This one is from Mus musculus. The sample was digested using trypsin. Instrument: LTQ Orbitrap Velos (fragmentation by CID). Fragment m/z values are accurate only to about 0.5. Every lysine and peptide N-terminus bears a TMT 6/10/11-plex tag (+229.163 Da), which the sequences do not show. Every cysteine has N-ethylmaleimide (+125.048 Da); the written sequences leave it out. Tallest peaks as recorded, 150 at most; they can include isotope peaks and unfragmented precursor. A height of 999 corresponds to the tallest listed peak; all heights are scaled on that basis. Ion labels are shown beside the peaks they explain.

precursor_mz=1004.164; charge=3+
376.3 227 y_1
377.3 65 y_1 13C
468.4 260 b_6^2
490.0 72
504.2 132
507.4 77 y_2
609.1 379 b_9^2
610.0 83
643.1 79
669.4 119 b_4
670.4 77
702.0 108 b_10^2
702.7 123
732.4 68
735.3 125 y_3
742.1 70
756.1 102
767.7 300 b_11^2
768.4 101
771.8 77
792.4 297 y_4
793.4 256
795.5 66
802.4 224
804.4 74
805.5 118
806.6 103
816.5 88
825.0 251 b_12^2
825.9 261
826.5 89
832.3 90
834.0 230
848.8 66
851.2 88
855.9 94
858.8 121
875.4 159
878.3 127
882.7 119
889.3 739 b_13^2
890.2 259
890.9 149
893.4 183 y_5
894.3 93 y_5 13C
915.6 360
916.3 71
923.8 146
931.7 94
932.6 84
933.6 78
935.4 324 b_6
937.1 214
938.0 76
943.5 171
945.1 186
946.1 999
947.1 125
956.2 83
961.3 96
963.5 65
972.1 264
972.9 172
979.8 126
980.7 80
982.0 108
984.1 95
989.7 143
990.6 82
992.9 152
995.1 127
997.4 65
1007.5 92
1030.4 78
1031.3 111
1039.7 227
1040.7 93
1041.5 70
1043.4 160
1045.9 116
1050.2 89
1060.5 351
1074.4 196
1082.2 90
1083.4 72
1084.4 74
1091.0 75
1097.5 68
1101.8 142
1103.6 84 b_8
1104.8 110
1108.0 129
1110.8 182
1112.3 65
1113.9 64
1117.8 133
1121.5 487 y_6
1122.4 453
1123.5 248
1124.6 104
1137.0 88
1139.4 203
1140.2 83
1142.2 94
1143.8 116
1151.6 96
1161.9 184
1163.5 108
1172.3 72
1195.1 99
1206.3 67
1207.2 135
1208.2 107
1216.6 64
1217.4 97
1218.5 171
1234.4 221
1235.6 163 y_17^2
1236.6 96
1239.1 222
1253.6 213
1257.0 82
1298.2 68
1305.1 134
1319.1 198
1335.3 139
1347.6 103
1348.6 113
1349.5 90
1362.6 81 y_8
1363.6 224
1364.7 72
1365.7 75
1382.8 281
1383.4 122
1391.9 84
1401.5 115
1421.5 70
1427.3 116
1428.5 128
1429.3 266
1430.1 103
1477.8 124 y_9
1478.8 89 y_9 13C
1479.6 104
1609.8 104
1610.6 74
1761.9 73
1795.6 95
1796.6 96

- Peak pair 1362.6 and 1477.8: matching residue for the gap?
  Between the peaks lies a gap of 115.2, matching aspartate (D), for which the residue mass is 115.0.

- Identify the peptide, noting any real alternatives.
  TPLQHEAPLWMDQLCTGCMK, probability 0.99

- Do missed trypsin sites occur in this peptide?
  None present.

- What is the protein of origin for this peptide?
  5'-nucleotidase domain containing 2 (Nt5dc2, A0A2I3BR81), residues 523 to 542.

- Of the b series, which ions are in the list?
  b4, b6, b8, b9, b10, b11, b12 and b13.

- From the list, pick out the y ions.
  y1, y2, y3, y4, y5, y6, y8, y9 and y17.